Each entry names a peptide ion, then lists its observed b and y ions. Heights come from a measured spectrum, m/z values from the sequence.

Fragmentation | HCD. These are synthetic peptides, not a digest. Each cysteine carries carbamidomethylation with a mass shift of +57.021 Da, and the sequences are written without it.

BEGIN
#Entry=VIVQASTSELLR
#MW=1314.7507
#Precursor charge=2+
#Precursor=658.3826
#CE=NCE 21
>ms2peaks
175.1190 (79) <y1>; 213.1598 (492) <b2>; 288.2030 (32) <y2>; 312.2282 (230) <b3>; 440.2867 (132) <b4>; 502.7722 (157) <y9++>
511.3239 (192) <b5>; 530.3297 (34) <y4>; 552.3064 (999) <y10++>; 598.3559 (140) <b6>; 608.8484 (70) <y11++>; 617.3617 (105) <y5>
718.4094 (254) <y6>; 805.4414 (587) <y7>; 876.4785 (484) <y8>; 1004.5371 (511) <y9>; 1103.6055 (405) <y10>; 1141.6464 (44) <b11>
END

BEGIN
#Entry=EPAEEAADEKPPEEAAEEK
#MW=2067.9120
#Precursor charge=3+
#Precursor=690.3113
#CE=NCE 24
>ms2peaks
451.7087 (28) <y8++>; 500.2351 (393) <y9++>; 547.2722 (38) <y5>; 564.2826 (149) <y10++>; 628.8039 (191) <y11++>; 676.3148 (44) <y6>
686.3174 (435) <y12++>; 721.8359 (747) <y13++>; 757.3545 (999) <y14++>; 821.8758 (761) <y15++>; 886.3970 (155) <y16++>; 902.4102 (114) <y8>
921.9156 (232) <y17++>; 942.3687 (27) <b9>; 999.4630 (352) <y9>
END

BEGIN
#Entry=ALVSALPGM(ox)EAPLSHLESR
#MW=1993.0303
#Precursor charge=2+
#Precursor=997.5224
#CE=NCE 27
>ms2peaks
175.1190 (88) <y1>; 185.1284 (51) <b2>; 262.1510 (75) <y2>; 284.1969 (57) <b3>; 391.1936 (57) <y3>; 442.2660 (268) <b5>
504.2776 (57) <y4>; 555.3501 (199) <b6>; 641.3365 (55) <y5>; 720.3510 (616) <y13++>; 776.8931 (170) <y14++>; 812.4116 (65) <y15++>
855.9276 (124) <y16++>; 856.4597 (80) <b9>; 938.5054 (164) <y8>; 1009.5425 (57) <y9>; 1138.5851 (53) <y10>; 1342.6420 (66) <y12>
1439.6947 (999) <y13>; 1552.7788 (55) <y14>; 1603.8512 (54) <b16>
END

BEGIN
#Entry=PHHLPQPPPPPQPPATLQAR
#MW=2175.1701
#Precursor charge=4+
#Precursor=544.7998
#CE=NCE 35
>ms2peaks
175.1190 (257) <y1>; 235.1190 (115) <b2>; 243.1346 (40) <b4++>; 269.8135 (45) <b7+++>; 302.1645 (87) <b8+++>; 334.5154 (91) <b9+++>
355.6903 (168) <b6++>; 366.8663 (25) <b10+++>; 372.1779 (63) <b3>; 378.7218 (273) <y7++>; 404.2166 (568) <b7++>; 427.2481 (999) <y8++>
452.7430 (923) <b8++>; 485.2619 (112) <b4>; 501.2694 (811) <b9++>; 549.7958 (302) <b10++>; 588.3464 (151) <y5>; 598.3222 (82) <b11++>
636.8566 (45) <y12++>; 659.3835 (104) <y6>; 662.3515 (112) <b12++>; 710.3733 (198) <b6>; 756.4363 (482) <y7>; 759.4042 (59) <b14++>
807.4260 (75) <b7>; 853.4890 (599) <y8>
END

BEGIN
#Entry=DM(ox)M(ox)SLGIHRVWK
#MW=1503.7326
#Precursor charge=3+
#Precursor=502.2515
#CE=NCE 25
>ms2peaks
147.1128 (74) <y1>; 263.0696 (227) <b2>; 333.1921 (34) <y2>; 363.2139 (53) <y5++>; 410.1050 (57) <b3>; 419.7560 (20) <y6++>
448.2667 (169) <y7++>; 497.1371 (21) <b4>; 504.8087 (120) <y8++>; 537.2469 (19) <b9++>; 548.3247 (451) <y9++>; 586.7812 (23) <b10++>
588.3616 (20) <y4>; 610.2211 (11) <b5>; 621.8424 (999) <y10++>; 667.2426 (15) <b6>; 679.8209 (27) <b11++>; 695.3601 (19) <y11++>
725.4205 (33) <y5>; 895.5261 (13) <y7>
END

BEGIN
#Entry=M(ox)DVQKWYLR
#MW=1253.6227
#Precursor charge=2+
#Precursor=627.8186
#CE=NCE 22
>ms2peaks
175.1190 (439) <y1>; 263.0696 (410) <b2>; 288.2030 (170) <y2>; 362.1380 (706) <b3>; 451.2664 (505) <y3>; 490.1966 (395) <b4>
496.7874 (957) <y7++>; 554.3009 (148) <y8++>; 618.2916 (424) <b5>; 637.3456 (999) <y4>; 765.4406 (568) <y5>; 804.3709 (204) <b6>
893.4992 (699) <y6>; 967.4342 (79) <b7>; 992.5676 (247) <y7>; 1080.5183 (177) <b8>; 1107.5946 (53) <y8>
END

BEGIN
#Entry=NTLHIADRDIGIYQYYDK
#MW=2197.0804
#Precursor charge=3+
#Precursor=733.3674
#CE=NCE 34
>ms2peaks
147.1128 (999) <y1>; 216.0979 (375) <b2>; 262.1397 (245) <y2>; 329.1819 (158) <b3>; 425.2031 (388) <y3>; 466.2408 (219) <b4>
588.2664 (529) <y4>; 603.8149 (495) <b11++>; 660.3569 (395) <b12++>; 805.9179 (262) <b14++>; 810.3887 (316) <y13++>; 866.9307 (672) <y14++>
879.3883 (305) <y6>; 935.4601 (379) <y15++>; 992.0021 (202) <y16++>; 1036.5171 (173) <b9>; 1049.4939 (221) <y8>; 1206.6226 (400) <b11>
END

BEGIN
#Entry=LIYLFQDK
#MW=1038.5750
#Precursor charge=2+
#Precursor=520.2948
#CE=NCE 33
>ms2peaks
147.1128 (137) <y1>; 227.1754 (395) <b2>; 262.1397 (114) <y2>; 390.1983 (93) <y3>; 390.2387 (47) <b3>; 537.2667 (454) <y4>
650.3508 (224) <y5>; 813.4141 (999) <y6>; 926.4982 (94) <y7>
END

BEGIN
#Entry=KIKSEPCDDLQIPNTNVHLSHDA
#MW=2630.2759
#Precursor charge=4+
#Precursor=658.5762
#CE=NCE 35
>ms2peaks
205.0819 (85) <y2>; 242.1863 (133) <b2>; 340.1616 (45) <y6++>; 342.1408 (195) <y3>; 342.2080 (36) <b6++>; 370.2813 (59) <b3>
389.6957 (13) <y7++>; 396.1973 (14) <b10+++>; 402.1950 (142) <y11+++>; 422.2233 (53) <b7++>; 429.1729 (233) <y4>; 446.7172 (19) <y8++>
476.5782 (22) <b12+++>; 479.7368 (104) <b8++>; 497.2411 (57) <y9++>; 537.2502 (390) <b9++>; 542.2569 (143) <y5>; 554.2625 (101) <y10++>
586.3559 (167) <b5>; 593.7922 (304) <b10++>; 602.7889 (999) <y11++>; 657.8215 (168) <b11++>; 679.3158 (280) <y6>; 714.3636 (49) <b12++>
778.3842 (71) <y7>; 843.4393 (21) <b7>; 892.4272 (56) <y8>; 958.4662 (37) <b8>; 993.4749 (93) <y9>; 1073.4932 (100) <b9>
1107.5178 (68) <y10>; 1186.5773 (73) <b10>; 1204.5706 (173) <y11>; 1314.6359 (23) <b11>
END

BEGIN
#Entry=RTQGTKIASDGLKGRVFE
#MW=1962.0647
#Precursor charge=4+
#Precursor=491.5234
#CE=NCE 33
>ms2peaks
148.0604 (174) <y1>; 193.6110 (21) <b3++>; 222.1217 (22) <b4++>; 258.1561 (84) <b2>; 272.6455 (15) <b5++>; 286.1715 (8) <b8+++>
295.1288 (106) <y2>; 336.6930 (27) <b6++>; 368.2110 (351) <y6++>; 386.2146 (149) <b3>; 393.2350 (299) <b7++>; 394.1973 (10) <y3>
424.7531 (48) <y7++>; 428.7536 (103) <b8++>; 431.2383 (16) <y12+++>; 443.2361 (285) <b4>; 453.2638 (680) <y8++>; 472.2696 (100) <b9++>
473.9367 (54) <y13+++>; 507.6192 (13) <y14+++>; 510.7773 (110) <y9++>; 523.9655 (61) <b15+++>; 526.6264 (12) <y15+++>; 529.7831 (344) <b10++>
544.2838 (619) <b5>; 550.2984 (45) <y4>; 554.2933 (320) <y10++>; 556.9883 (27) <b16+++>; 558.2938 (136) <b11++>; 589.8118 (987) <y11++>
606.0111 (32) <b17+++>; 607.3198 (999) <y5>; 614.8359 (29) <b12++>; 646.3539 (622) <y12++>; 672.3787 (379) <b6>; 710.4014 (139) <y13++>
735.4148 (529) <y6>; 760.9252 (12) <y14++>; 785.4628 (49) <b7>; 789.4359 (19) <y15++>; 848.4988 (29) <y7>; 856.4999 (23) <b8>
905.5203 (76) <y8>; 1020.5472 (38) <y9>; 1107.5793 (51) <y10>; 1115.5803 (16) <b11>; 1178.6165 (35) <y11>
END

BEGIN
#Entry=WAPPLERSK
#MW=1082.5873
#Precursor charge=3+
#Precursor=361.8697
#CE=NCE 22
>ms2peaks
147.1128 (3) <y1>; 195.6266 (5) <y3++>; 234.1448 (2) <y2>; 258.1237 (88) <b2>; 316.6899 (4) <y5++>; 355.1765 (2) <b3>
365.2163 (122) <y6++>; 390.2459 (9) <y3>; 413.7427 (999) <y7++>; 449.2613 (192) <y8++>; 452.2292 (6) <b4>; 469.2481 (7) <b8++>
519.2885 (40) <y4>; 565.3133 (1) <b5>; 632.3726 (20) <y5>; 729.4254 (138) <y6>; 826.4781 (1) <y7>
END

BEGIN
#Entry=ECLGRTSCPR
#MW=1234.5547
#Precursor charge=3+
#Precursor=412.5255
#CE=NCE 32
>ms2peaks
136.5895 (4) <y2++>; 175.1190 (51) <y1>; 272.1717 (80) <y2>; 290.0805 (17) <b2>; 310.6447 (3) <y5++>; 359.1711 (7) <b6++>
388.6952 (45) <y6++>; 417.2060 (999) <y7++>; 432.2024 (47) <y3>; 473.7480 (802) <y8++>; 519.2344 (70) <y4>; 553.7633 (157) <y9++>
620.2820 (105) <y5>; 717.3348 (2) <b6>
END

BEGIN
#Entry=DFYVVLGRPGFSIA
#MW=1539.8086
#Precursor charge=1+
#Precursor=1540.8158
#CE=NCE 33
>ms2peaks
263.1026 (196) <b2>; 426.1660 (760) <b3>; 525.2344 (896) <b4>; 591.3137 (909) <y6>; 624.3028 (519) <b5>; 737.3868 (135) <b6>
747.4148 (72) <y7>; 794.4083 (50) <b7>; 804.4363 (118) <y8>; 917.5203 (72) <y9>; 950.5094 (771) <b8>; 1016.5887 (70) <y10>
1104.5836 (35) <b10>; 1115.6571 (43) <y11>; 1251.6521 (30) <b11>; 1278.7205 (41) <y12>; 1338.6841 (61) <b12>; 1425.7889 (999) <y13>
1451.7682 (51) <b13>
END

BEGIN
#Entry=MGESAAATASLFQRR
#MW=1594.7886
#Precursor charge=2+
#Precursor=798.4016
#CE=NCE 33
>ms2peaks
175.1190 (757) <y1>; 189.0692 (179) <b2>; 318.1118 (286) <b3>; 405.1439 (92) <b4>; 560.8147 (164) <y10++>; 618.2552 (103) <b7>
639.8493 (999) <y12++>; 704.3706 (195) <y13++>; 732.8813 (165) <y14++>; 806.4631 (126) <y6>; 978.5479 (230) <y8>; 1049.5851 (298) <y9>
1120.6222 (213) <y10>; 1421.6842 (272) <b14>
END